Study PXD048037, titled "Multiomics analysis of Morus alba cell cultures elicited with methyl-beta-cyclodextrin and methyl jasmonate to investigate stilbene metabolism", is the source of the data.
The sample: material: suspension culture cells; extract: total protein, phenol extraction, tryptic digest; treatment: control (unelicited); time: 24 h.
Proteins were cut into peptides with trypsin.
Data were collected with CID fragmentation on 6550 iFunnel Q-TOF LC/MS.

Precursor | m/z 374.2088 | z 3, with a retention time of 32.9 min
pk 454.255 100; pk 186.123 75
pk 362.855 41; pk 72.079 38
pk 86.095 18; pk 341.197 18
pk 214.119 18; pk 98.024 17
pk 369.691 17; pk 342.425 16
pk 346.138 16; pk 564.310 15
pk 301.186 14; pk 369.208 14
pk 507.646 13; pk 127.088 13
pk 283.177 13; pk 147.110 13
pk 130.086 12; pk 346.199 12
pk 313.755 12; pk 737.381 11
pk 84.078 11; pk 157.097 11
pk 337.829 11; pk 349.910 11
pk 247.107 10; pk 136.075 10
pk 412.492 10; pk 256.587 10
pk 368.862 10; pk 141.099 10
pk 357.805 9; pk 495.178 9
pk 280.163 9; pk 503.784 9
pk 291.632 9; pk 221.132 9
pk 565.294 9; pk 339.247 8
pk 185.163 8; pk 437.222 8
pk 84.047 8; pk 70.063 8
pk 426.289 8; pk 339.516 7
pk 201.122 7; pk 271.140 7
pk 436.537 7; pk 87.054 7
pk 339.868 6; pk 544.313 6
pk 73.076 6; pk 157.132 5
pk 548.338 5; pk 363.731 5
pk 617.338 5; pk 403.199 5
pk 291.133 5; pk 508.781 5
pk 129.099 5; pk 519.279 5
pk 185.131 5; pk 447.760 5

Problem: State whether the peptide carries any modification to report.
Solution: No, there is none to report.

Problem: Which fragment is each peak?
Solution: 147.110 -> y1 +K, 301.186 -> y3 +PG, 737.381 -> y7, 369.208 -> y7(2+), 454.255 -> y9(2+) +GL, 503.784 -> y10(2+) +V, 214.119 -> b2 +NV, 271.140 -> b3 +G, 346.199 -> b7(2+), 130.086 -> y1-NH3, 283.177 -> y3-H2O, 87.054 -> a1, 186.123 -> a2, 157.097 -> VG internal, 70.063 -> Imm-P, 72.079 -> Imm-V, 86.095 -> Imm-L/I

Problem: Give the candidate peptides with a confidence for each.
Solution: NVGLGHLEPGK, very high